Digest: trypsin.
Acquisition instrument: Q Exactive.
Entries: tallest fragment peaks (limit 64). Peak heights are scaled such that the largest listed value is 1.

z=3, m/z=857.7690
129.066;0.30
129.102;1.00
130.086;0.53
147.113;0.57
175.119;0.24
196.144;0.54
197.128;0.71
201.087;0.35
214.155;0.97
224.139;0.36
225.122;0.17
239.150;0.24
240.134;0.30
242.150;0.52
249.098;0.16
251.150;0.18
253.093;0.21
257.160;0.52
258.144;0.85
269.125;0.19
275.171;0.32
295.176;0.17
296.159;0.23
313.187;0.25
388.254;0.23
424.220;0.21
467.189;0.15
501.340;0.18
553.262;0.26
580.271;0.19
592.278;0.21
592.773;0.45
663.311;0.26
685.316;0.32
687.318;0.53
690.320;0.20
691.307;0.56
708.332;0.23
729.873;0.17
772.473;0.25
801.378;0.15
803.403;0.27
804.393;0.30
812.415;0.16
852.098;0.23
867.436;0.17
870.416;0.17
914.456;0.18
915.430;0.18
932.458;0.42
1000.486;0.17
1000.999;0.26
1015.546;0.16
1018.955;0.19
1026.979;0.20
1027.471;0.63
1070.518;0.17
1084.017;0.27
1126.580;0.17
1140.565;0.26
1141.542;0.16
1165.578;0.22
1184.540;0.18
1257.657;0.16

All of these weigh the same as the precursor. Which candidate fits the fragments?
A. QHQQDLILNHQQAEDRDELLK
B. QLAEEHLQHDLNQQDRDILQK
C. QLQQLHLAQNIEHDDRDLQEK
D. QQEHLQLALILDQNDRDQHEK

B, peptide QLAEEHLQHDLNQQDRDILQK. b and y ions matched in the spectrum: 1 for A, 11 for B, 3 for C and 2 for D.

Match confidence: secure
What each peak is: y1-H2O 129.10, y1-NH3 130.09, y1 147.11, int. AE 201.09, a2 214.16, b2-H2O 224.14, b2-NH3 225.12, b2 242.15, int. HL 251.15, int. HD 253.09, y2-H2O 257.16, y2-NH3 258.14, y2 275.17, b3-H2O 295.18, b3-NH3 296.16, b3 313.19, y3 388.25, b4-H2O 424.22, int. AEEH 467.19, y4 501.34, b5-H2O 553.26, b10-H2O++ 592.28, b10-NH3++ 592.77, b6-H2O 690.32, b6-NH3 691.31, b6 708.33, y6 772.47, b7-H2O 803.40, b7-NH3 804.39, prec-NH3+++ 852.10, y14-NH3++ 867.44, y8 1015.55, b17-H2O++ 1026.98, b17-NH3++ 1027.47, b18-NH3++ 1084.02, y9-NH3 1126.58, b19-NH3++ 1140.57, y19++ 1165.58, b10-NH3 1184.54, y10 1257.66